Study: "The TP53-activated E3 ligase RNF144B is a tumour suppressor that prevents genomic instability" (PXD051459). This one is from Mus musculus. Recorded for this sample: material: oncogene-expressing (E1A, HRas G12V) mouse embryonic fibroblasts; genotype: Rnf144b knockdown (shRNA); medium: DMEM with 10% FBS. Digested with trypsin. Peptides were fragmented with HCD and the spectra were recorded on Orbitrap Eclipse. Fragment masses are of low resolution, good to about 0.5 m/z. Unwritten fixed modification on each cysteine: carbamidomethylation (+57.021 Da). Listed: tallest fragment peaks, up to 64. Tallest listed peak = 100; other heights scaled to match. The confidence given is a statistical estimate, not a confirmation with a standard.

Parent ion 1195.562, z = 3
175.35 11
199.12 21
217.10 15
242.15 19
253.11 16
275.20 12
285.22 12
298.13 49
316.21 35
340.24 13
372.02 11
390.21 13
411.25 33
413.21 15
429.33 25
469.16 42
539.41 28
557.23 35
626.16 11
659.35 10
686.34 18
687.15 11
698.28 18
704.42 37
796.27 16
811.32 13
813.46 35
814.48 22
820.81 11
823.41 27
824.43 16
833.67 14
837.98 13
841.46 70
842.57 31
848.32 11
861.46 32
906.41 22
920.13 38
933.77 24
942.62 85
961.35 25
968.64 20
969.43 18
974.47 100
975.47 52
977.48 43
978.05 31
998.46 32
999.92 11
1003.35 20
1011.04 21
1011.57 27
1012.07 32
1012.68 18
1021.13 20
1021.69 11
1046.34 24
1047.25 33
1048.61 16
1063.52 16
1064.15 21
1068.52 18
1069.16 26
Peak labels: 469.16 [y3] | 974.47 [y7] | 942.62 [y15^2] | 1011.04 [y16^2] | 698.28 [y17^3] | 217.10 [b2] | 316.21 [b3] | 429.33 [b4] | 557.23 [b5] | 704.42 [b6] | 841.46 [b7] | 920.13 [b16^2] | 977.48 [b17^2] | 1021.13 [b18^2] | 199.12 [b2-H2O] | 298.13 [b3-H2O] | 411.25 [b4-H2O] | 686.34 [b6-H2O] | 823.41 [b7-H2O] | 1048.61 [b9-H2O] | 968.64 [b17-H2O^2] | 1012.07 [b18-H2O^2] | 1068.52 [b19-H2O^2] | 842.57 [b7 13C] | 975.47 [y7 13C]
Suggested sequence: ESVLQFHPQANIEAHHDSIMNPDYNVEFFR (confident)
Monoisotopic mass: 3583.6579 Da
Matched intensity: 55%
Bonds covered: 14 of 29
From protein: SUMO-activating enzyme subunit 2 (Uba2, Q9Z1F9)
Protein positions: 78-107
Taxon: Mus musculus
Order taken from the database: E1-S2, P8-E13, I19-D23, Y24-E27, F28-R30